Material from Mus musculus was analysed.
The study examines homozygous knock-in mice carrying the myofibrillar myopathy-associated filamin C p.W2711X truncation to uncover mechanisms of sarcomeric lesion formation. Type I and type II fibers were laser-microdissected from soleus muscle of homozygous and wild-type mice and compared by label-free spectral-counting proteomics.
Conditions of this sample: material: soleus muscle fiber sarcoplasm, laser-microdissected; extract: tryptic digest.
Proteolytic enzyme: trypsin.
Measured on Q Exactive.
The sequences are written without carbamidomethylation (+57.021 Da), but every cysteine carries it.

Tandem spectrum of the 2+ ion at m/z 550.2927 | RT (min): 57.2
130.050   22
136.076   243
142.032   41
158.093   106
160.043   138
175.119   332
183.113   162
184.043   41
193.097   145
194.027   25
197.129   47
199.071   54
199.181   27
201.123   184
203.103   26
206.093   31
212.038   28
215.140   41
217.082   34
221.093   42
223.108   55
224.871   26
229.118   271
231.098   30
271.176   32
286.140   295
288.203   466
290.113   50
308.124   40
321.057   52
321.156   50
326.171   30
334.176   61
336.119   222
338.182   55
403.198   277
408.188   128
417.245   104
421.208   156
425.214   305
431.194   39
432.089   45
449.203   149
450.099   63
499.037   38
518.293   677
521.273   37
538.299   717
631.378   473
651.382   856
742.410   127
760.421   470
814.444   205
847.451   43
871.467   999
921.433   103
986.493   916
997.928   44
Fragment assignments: {"y1": 175.119, "y2": 338.182, "y3": 425.214, "y4": 538.299, "y5": 651.382, "y6": 814.444, "y7": 871.467, "y8": 986.493, "b2": 229.118, "b3": 286.140, "b4": 449.203, "y1-NH3": 158.093, "y2-NH3": 321.156, "y3-NH3": 408.188, "y4-NH3": 521.273, "b4-H2O": 431.194, "a2": 201.123, "a4": 421.208, "int GY-CO": 193.097, "int GY": 221.093, "int GYI": 334.176, "int DGY": 336.119, "Y immonium": 136.076}
Rank 1: IDGYIISYR (high, 99%)
Monoisotopic mass: 1098.5710 Da | Intensity explained: 62% | Backbone bonds with an ion: 8 of 8 | Species: Mus musculus | Neutral mass: 1098.571 Da